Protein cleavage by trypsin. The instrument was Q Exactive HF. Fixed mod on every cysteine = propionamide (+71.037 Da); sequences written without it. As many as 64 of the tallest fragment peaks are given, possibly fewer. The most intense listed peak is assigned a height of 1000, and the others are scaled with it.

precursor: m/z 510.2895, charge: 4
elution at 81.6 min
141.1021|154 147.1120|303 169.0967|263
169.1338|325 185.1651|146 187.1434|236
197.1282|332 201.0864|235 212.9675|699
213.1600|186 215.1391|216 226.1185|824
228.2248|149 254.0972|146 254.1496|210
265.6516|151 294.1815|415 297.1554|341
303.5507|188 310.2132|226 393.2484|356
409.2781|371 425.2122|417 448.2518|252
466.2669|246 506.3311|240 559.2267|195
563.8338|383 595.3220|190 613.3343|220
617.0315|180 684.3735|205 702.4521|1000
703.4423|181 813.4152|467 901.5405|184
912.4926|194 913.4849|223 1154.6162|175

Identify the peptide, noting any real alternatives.
APPSIFAEVPQAQPVLVFK
How sure: very strong
Competing matches: none found

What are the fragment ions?
y6 at 702.4521, int(PQ) at 226.1185, b8 at 813.4152, int(PQAQ) at 425.2122, y2 at 294.1815, y10++ at 563.8338, int(PVLV) at 409.2781, y3 at 393.2484, int(PQA) at 297.1554, y3++ at 197.1282, y1 at 147.1120, b2 at 169.0967, b5-H2O at 448.2518, b5 at 466.2669, y4 at 506.3311, int(AE) at 201.0864, int(PVL) at 310.2132, b6 at 613.3343, b7 at 684.3735, b9 at 912.4926, b6-H2O at 595.3220, int(VL) at 213.1600, y8 at 901.5405, a2 at 141.1021, int(VL-CO) at 185.1651